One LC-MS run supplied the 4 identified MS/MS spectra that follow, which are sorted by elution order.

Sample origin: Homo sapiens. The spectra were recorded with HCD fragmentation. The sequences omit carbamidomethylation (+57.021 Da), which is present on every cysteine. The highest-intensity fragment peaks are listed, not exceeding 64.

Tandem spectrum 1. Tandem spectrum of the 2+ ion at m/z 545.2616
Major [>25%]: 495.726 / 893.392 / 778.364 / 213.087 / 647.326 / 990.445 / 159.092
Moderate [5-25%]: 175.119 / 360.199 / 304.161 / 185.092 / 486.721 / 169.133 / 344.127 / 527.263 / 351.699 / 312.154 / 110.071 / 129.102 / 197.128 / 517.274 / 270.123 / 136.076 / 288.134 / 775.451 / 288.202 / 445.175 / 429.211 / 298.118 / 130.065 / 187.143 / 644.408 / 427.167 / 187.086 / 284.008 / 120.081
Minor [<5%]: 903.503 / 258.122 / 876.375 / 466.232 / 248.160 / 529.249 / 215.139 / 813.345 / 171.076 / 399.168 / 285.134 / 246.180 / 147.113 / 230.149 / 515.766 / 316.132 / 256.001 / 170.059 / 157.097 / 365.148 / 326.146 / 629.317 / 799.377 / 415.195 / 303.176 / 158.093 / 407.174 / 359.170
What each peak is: 158.093 y1-NH3, 159.092 imm. W, 169.133 a2, 175.119 y1, 185.092 int PD-CO, 197.128 b2, 213.087 int PD, 270.123 int TW-H2O, 288.134 int TW, 303.176 y2, 312.154 b3, 344.127 int PDM, 360.199 y3, 445.175 int PDMT, 486.721 y8-H2O++, 495.726 y8++, 529.249 y4-NH3, 629.317 y5-H2O, 647.326 y5, 778.364 y6, 893.392 y7, 990.445 y8
Matches:
1. VPDMTWGQR	99%
Mods: none; Protein: Malonate--CoA ligase ACSF3, mitochondrial (ACSF3, Q4G176); Position in protein: 507-515

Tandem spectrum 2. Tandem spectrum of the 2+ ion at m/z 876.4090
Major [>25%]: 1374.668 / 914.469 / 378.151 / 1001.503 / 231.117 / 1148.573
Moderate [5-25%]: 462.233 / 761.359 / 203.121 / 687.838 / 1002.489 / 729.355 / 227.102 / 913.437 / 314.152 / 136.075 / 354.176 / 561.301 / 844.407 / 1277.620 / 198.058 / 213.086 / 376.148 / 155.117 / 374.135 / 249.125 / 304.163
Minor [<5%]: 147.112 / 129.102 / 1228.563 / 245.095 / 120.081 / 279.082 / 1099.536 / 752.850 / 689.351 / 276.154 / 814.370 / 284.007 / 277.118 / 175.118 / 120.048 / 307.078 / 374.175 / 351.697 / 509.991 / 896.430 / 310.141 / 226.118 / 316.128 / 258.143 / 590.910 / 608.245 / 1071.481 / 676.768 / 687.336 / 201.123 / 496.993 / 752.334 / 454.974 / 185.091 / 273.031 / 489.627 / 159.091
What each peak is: 120.081 imm. F, 129.102 y1-H2O, 147.112 y1, 159.091 imm. W, 185.091 int SP, 203.121 a2, 226.118 int PQ, 227.102 int PE, 231.117 b2, 245.095 int M(+15.99)P, 249.125 int EF-CO, 258.143 y2-H2O, 276.154 y2, 277.118 int EF, 279.082 int MM(+15.99), 314.152 b3-CH4SO, 316.128 int WE, 354.176 int PQQ, 374.135 int M(+15.99)PE, 378.151 b3, 462.233 y3, 561.301 y4, 687.838 y11++, 689.351 y5, 729.355 y12-CH4SO++, 752.850 y12-NH3++, 761.359 y12++, 844.407 precursor-CH4SO++, 914.469 y7, 1001.503 y8, 1148.573 y9, 1277.620 y10, 1374.668 y11
Matches:
1. VMM(+15.99)PEFSPQQVWEK	99%
Mods: oxidation on M3; Protein: Malonate--CoA ligase ACSF3, mitochondrial (ACSF3, Q4G176); Position in protein: 265-278

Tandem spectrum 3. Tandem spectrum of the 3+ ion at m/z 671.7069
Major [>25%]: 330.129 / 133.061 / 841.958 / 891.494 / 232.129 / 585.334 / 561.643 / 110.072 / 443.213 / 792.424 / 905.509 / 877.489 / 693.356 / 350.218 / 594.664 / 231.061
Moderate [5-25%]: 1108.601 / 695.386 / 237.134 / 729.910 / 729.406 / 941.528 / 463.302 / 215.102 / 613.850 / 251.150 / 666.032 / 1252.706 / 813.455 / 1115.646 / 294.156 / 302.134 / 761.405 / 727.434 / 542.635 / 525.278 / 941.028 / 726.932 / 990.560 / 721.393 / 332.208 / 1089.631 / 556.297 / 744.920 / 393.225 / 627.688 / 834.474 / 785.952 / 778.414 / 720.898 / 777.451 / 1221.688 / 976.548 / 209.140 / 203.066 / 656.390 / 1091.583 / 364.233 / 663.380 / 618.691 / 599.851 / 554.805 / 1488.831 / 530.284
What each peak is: 110.072 imm. H, 133.061 y1, 203.066 a2, 209.140 int HV-CO, 215.102 y2-NH3, 231.061 b2, 232.129 y2, 237.134 int HV, 251.150 int LH, 294.156 int VHG, 302.134 a3, 330.129 b3, 350.218 int LHV, 364.233 int ILH, 393.225 int VHGV, 443.213 b4, 463.302 int VILH, 525.278 y5, 554.805 y10++, 556.297 b5, 666.032 precursor-NH3+++, 693.356 b6, 695.386 b12++, 720.898 y13-NH3++, 721.393 int PLHHVH, 729.406 y13++, 729.910 y13++ isotope, 744.920 b13++, 761.405 y7, 785.952 y14++, 792.424 b7, 813.455 b14++, 841.958 b15++, 891.494 b16++, 905.509 b8, 941.028 b17++, 941.528 b17++ isotope, 1091.583 y10-NH3, 1108.601 y10, 1115.646 b10, 1221.688 y11, 1252.706 b11, 1488.831 b13
Matches:
1. DDVILHVLPLHHVHGVVN	99%
Mods: none; Protein: Malonate--CoA ligase ACSF3, mitochondrial (ACSF3, Q4G176); Position in protein: 235-252

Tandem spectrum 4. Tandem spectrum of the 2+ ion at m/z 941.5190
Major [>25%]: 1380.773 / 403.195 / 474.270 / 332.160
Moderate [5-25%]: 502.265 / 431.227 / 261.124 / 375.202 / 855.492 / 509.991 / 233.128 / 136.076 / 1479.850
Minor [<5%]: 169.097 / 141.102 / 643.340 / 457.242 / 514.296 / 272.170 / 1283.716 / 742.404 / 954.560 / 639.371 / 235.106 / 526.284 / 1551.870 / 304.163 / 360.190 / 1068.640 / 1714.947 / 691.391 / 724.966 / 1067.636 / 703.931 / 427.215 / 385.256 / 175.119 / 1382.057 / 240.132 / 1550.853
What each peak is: 136.076 imm. Y, 141.102 a2, 169.097 b2, 175.119 y1, 233.128 int PY-CO, 235.106 int YA, 261.124 int PY, 272.170 y2, 304.163 a3, 332.160 b3, 375.202 a4, 385.256 y3, 403.195 b4, 427.215 int PSEL, 431.227 int PYAV, 474.270 a5, 502.265 b5, 514.296 y4, 526.284 int PSELV, 639.371 int PSELVL, 643.340 y5, 742.404 y6, 855.492 y7, 954.560 y8, 1067.636 y9, 1068.640 y9 isotope, 1283.716 y11, 1380.773 y12, 1479.850 y13
Matches:
1. APYAVPSELVLVEEIPR	99%
Mods: none; Protein: Malonate--CoA ligase ACSF3, mitochondrial (ACSF3, Q4G176); Position in protein: 542-558